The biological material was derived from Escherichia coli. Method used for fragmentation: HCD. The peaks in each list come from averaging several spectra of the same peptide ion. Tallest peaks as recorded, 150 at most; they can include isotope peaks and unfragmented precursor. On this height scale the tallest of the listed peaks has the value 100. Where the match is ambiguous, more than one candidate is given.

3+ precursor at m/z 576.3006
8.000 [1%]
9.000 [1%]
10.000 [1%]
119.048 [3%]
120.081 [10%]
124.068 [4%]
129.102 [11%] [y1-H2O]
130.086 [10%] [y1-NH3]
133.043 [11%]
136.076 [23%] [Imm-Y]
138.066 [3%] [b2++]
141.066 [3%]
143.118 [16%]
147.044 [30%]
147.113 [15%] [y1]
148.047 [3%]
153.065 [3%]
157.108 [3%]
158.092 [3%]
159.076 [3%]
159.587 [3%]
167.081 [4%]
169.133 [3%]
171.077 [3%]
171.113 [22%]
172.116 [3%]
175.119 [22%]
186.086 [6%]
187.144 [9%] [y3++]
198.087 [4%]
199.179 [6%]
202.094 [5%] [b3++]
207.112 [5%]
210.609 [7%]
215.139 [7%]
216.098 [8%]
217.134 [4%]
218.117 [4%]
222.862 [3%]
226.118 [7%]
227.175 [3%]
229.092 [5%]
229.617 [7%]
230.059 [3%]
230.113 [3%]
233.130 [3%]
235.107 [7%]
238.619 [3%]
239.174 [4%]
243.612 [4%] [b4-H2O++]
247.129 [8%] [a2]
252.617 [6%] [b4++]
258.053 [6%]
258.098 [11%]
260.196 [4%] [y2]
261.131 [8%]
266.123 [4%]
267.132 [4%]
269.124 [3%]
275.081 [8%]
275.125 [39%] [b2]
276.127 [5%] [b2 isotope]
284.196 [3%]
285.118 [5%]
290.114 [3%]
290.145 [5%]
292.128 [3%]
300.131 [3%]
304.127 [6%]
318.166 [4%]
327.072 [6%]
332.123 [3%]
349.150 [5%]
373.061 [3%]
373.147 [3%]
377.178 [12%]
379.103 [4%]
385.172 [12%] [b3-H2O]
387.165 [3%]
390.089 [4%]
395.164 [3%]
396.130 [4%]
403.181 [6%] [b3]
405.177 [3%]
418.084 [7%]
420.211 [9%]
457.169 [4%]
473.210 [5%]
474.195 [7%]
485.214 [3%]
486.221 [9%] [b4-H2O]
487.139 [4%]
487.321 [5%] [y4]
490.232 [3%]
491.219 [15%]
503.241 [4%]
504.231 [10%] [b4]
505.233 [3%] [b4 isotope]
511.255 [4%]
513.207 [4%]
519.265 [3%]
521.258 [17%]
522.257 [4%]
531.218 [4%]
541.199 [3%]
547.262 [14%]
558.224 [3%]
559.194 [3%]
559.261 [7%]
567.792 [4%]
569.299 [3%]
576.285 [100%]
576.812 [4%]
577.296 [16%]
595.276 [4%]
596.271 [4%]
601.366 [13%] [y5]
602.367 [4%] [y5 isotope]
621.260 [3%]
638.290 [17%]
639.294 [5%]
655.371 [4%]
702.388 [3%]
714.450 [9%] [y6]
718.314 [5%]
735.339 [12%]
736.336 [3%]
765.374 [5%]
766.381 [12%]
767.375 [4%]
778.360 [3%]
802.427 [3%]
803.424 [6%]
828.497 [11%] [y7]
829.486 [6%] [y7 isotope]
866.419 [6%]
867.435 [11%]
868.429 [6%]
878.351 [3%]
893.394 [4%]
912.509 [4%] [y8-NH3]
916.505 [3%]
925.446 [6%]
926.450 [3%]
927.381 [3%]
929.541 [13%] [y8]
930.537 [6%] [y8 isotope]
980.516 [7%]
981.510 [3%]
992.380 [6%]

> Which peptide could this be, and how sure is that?
#1 HHQTYV[Dioxidation]TNLNNLIK (0.99)

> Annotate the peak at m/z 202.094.
Assignment for m/z 202.094: b3++, i.e. the first 3 residues (HHQ), charge 2+.

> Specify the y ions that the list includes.
y1, y2, y3, y4, y5, y6, y7 and y8.

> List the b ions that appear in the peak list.
b2, b3 and b4.